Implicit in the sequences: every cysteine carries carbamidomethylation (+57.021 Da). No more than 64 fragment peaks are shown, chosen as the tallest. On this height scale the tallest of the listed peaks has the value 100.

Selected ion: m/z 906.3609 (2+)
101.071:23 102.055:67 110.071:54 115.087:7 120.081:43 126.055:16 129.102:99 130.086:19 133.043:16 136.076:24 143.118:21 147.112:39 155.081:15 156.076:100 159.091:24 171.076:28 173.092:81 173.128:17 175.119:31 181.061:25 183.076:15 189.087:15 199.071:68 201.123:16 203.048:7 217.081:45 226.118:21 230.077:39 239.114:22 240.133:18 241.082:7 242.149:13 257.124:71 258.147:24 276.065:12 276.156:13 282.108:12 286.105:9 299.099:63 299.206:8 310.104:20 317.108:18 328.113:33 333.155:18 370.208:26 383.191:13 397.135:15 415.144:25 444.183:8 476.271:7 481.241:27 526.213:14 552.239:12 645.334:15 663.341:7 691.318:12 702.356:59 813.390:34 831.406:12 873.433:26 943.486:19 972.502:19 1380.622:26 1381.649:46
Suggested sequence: ESESCDCLQ(+0.98)GFQLTH (0.95)
Calculated mass: 1810.7138 Da
Error: -3.6 ppm
Matched intensity: 45%
Bond coverage: 6 of 14
Precursor neutral mass: 1810.707 Da
Residues the ladder does not order: E1-S2, E3-Q9, F11-Q12
Matched peaks: 156.076 y1, 257.124 y2, 370.208 y3, 645.334 y5, 702.356 y6, 217.081 b2, 239.114 y2-H2O, 481.241 y4-NH3, 813.390 y7-H2O, 199.071 b2-H2O, 328.113 b3-H2O, 415.144 b4-H2O, 102.055 a1, 189.087 a2, 242.149 internal QL, 276.065 internal CD, 333.155 internal GFQ, 101.071 Q immonium, 110.071 H immonium, 120.081 F immonium, 133.043 C(cam) immonium

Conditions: Sample species: Homo sapiens. Recorded for this sample: run type: fraction series; material: post-mortem brain tissue; clinical group: dementia; fraction: ERLIC fraction 12. Which fragmentation method? HCD.